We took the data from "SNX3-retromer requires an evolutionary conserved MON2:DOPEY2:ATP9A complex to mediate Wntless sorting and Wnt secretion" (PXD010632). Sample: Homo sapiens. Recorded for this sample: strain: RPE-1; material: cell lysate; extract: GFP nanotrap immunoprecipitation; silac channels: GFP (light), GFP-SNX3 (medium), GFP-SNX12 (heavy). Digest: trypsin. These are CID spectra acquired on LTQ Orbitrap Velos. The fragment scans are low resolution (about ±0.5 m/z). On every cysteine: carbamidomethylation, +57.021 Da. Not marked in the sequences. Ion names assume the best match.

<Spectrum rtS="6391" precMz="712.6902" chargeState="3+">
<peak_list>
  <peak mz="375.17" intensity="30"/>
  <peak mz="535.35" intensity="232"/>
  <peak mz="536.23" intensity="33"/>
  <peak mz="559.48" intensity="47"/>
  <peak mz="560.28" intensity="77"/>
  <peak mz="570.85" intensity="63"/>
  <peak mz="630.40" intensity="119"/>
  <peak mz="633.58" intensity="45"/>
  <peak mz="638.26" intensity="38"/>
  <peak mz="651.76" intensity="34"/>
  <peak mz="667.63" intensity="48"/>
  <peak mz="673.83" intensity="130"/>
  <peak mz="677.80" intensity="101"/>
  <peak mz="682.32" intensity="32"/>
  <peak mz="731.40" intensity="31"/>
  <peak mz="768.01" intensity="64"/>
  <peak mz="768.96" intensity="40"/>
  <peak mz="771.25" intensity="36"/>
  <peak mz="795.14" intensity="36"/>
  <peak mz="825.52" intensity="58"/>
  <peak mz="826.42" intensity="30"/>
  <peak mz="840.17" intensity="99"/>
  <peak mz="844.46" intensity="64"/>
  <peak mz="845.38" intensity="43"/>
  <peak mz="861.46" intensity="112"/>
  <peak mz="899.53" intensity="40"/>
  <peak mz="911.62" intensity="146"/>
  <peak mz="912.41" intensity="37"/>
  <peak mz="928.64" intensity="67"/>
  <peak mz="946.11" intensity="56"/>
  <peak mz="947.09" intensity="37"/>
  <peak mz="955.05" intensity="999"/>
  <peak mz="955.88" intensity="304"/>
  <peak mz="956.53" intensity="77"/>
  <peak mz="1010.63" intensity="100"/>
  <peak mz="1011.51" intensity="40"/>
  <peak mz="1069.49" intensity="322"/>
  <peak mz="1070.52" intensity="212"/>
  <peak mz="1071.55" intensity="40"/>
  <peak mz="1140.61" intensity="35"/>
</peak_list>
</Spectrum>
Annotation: 559.48 y(4); 768.01 y(13)^2; 825.52 y(14)^2 +D; 911.62 y(16)^2 +TA; 955.05 y(17)^2 +S; 956.53 y(8)-NH3; 673.83 y(18)-H2O^3
ID: VQSTADIFGDEEGDLFK[Label:2H(4)]EK[Label:2H(4)], strong, 85%
Formula: C93H134[2H]8N22O35; Theoretical neutral mass: 2135.0510 Da; Backbone bonds with an ion: 5 of 18; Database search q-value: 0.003; Measured neutral mass: 2135.049 Da